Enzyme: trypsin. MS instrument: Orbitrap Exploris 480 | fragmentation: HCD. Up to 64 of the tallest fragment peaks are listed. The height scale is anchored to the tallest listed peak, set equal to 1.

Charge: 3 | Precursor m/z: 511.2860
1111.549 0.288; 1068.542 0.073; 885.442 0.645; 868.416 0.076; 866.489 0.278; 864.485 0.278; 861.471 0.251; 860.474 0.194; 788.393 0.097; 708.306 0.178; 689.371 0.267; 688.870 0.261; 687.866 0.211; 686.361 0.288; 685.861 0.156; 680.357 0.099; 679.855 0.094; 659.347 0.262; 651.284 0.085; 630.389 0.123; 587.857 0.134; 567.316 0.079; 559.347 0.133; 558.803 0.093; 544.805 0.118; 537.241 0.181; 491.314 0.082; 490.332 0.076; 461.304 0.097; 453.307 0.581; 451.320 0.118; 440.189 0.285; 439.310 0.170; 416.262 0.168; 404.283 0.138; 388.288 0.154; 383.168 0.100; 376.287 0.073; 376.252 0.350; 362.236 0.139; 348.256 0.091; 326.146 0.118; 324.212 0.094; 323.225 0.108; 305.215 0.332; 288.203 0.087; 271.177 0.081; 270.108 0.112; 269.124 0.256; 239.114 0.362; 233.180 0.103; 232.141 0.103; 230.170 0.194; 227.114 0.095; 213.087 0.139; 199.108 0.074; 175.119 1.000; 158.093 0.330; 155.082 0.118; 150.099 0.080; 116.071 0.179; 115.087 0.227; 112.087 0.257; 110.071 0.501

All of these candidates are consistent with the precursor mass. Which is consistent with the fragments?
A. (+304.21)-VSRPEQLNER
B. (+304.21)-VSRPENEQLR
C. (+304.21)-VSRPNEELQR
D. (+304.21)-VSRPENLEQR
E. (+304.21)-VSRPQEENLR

B ((+304.21)-VSRPENEQLR). Counting the matched b and y ions gives 7 for A, 10 for B, 8 for C, 7 for D and 7 for E.

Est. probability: 0.99
Fragment ions:
| m/z | ion |
|---|---|
| 112.087 | immonium R-NH3 |
| 158.093 | y1-NH3 |
| 175.119 | y1 |
| 271.177 | y2-NH3 |
| 288.203 | y2 |
| 305.215 | cleaved tag |
| 324.212 | b3++ |
| 376.287 | a1 |
| 404.283 | b1 |
| 416.262 | y3 |
| 491.314 | b2 |
| 558.803 | b7++ |
| 630.389 | b3-NH3 |
| 659.347 | y5 |
| 788.393 | y6 |
| 868.416 | y7-NH3 |
| 885.442 | y7 |
| 1111.549 | y9-NH3 |